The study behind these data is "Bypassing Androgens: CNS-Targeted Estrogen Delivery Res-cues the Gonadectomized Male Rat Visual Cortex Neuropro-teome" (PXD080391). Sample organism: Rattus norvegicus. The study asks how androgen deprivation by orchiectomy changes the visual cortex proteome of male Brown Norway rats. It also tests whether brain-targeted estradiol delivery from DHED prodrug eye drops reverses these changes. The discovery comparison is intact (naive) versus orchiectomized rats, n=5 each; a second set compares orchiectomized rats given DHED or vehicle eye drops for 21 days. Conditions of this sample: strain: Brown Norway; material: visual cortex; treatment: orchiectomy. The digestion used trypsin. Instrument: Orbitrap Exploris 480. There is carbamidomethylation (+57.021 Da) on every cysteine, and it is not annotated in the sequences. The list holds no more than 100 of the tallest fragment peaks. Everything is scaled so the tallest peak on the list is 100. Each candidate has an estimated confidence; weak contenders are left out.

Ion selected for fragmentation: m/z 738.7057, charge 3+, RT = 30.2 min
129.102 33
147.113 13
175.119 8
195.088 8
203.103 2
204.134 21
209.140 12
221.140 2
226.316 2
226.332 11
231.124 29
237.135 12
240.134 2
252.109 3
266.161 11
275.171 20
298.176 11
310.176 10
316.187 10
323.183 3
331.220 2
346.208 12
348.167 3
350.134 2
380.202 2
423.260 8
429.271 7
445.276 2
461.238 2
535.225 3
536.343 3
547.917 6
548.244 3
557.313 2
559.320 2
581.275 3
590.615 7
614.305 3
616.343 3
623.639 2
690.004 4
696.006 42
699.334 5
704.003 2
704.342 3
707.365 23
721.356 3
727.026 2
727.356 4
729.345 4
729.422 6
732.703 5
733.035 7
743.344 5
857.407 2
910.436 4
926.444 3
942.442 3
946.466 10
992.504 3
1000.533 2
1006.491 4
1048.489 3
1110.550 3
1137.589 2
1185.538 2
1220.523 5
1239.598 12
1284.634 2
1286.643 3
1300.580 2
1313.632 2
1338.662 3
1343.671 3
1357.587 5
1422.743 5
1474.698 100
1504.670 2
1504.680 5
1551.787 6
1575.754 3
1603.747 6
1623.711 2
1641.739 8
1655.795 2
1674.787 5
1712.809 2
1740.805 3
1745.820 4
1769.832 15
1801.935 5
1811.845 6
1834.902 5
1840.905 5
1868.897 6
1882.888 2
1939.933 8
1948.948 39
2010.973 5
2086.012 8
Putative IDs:
1. KHGGPADEERHVGDLGNVAAGK: 99%
Modifications: none
Elemental formula: C92H148N32O32
Precursor error: +0.7 ppm
Explained intensity: 41%
Backbone bonds with an ion: 16 of 21
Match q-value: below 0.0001
Measured neutral mass: 2213.095 Da
Assigned peaks: 129.102 is y_1-18, 147.113 is y_1, 204.134 is y_2, 252.109 is int. HGG, 266.161 is b_2, 275.171 is y_3, 323.183 is b_3, 346.208 is y_4, 380.202 is b_4, 445.276 is y_5, 559.320 is y_6, 616.343 is y_7, 696.006 is y_21^3+, 729.422 is y_8, 732.703 is p-18^3+, 733.035 is p-17^3+, 743.344 is b_14^2+, 926.444 is b_18-17^2+, 946.466 is y_19^2+, 1000.533 is y_11, 1313.632 is b_12, 1422.743 is y_14, 1551.787 is y_15, 1655.795 is b_16, 1769.832 is b_17, 1834.902 is y_18, 1840.905 is a_18, 1868.897 is b_18, 1939.933 is b_19, 1948.948 is y_20, 2010.973 is b_20, 2086.012 is y_21